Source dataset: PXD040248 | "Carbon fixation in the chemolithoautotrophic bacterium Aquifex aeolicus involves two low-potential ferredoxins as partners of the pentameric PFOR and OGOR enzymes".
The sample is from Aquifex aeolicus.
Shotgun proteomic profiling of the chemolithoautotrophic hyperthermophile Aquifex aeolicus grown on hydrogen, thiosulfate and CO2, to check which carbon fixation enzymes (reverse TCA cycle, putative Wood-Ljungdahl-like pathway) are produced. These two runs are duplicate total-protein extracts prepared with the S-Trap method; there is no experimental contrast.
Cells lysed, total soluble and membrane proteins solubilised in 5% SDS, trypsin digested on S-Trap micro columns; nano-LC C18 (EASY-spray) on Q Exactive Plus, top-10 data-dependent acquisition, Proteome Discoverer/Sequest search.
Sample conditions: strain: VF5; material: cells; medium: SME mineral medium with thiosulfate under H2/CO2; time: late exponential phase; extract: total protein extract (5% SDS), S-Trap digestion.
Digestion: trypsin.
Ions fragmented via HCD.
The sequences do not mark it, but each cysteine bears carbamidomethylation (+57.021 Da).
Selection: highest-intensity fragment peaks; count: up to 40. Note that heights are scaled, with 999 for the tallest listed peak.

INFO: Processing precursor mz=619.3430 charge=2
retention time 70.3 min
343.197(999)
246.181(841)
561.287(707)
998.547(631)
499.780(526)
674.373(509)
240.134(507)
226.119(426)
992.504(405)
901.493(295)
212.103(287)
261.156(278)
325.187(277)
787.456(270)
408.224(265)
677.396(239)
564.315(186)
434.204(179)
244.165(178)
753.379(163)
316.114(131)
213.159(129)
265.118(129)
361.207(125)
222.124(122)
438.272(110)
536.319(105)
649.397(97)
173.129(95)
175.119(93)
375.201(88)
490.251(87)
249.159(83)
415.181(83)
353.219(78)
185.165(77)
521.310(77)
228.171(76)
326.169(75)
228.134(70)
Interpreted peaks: {"y2": 246.181, "y3": 361.207, "y4": 490.251, "y5": 561.287, "y6": 674.373, "y7": 787.456, "y8": 901.493, "y9": 998.547, "y9²⁺": 499.780, "b2": 240.134, "b5": 564.315, "b6": 677.396, "b9": 992.504, "y2-H2O": 228.171, "y3-H2O": 343.197, "b2-H2O": 222.124, "b4-NH3": 434.204, "a5": 536.319, "internal-PN": 212.103, "internal-NL": 228.134, "internal-AED": 316.114, "internal-PNL": 325.187, "internal-AEDV": 415.181, "internal-PNLI": 438.272}
Assignment: [Gln->pyro-Glu]-QKPNLIAEDVK
Confidence: 0.99
Modified residues: cyclisation to pyroglutamate on the N-terminus; Precursor error: +0.0 ppm; Residues the ladder does not order: Q1-K2, V10-K11